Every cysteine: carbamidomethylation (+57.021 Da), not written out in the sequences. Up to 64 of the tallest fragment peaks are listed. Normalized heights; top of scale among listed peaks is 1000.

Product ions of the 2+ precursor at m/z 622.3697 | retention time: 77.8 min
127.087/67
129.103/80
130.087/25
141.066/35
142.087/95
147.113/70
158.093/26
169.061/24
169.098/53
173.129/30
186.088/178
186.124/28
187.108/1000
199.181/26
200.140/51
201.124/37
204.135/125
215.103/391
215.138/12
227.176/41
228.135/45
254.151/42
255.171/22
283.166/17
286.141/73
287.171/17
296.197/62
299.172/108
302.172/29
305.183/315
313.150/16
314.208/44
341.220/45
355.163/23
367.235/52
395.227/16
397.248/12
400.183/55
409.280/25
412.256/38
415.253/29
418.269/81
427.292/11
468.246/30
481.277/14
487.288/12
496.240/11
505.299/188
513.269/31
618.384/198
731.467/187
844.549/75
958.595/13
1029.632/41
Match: DVANLLLSITGK 99%
Modified residues: none; Calculated monoisotopic mass: 1242.7184 Da; Error: +5.2 ppm; Intensity explained: 88%; Cleavages seen: 10 of 11; Residues whose order the peaks leave open: D1-V2
Assignments:
129.103 → y1-18
130.087 → y1-17
147.113 → y1
158.093 → int AN-28
173.129 → int LS-28
186.088 → int AN
186.124 → y2-18
187.108 → a2
199.181 → int LL-28
200.140 → int NL-28
201.124 → int LS
204.135 → y2
215.103 → b2
215.138 → int IT
227.176 → int LL
228.135 → int NL
286.141 → b3
287.171 → y3-18
296.197 → int LLS-18
299.172 → int ANL
302.172 → int SIT
305.183 → y3
314.208 → int LLS
341.220 → int NLL
400.183 → b4
412.256 → int ANLL
415.253 → int LSIT
418.269 → y4
427.292 → int LLLS
487.288 → y5-18
496.240 → b5-17
505.299 → y5
513.269 → b5
618.384 → y6
731.467 → y7
844.549 → y8
958.595 → y9
1029.632 → y10

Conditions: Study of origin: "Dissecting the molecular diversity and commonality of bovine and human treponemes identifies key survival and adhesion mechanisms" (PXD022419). Cell pellets lysed in SDS/DTT with heating and sonication, FASP digestion with trypsin, desalted; nanoLC on a 50 cm C18 column with a 90 min gradient; Q Exactive data-dependent top-10 HCD. The sample: material: cell pellet. The digest was prepared with trypsin. Measured on Q Exactive.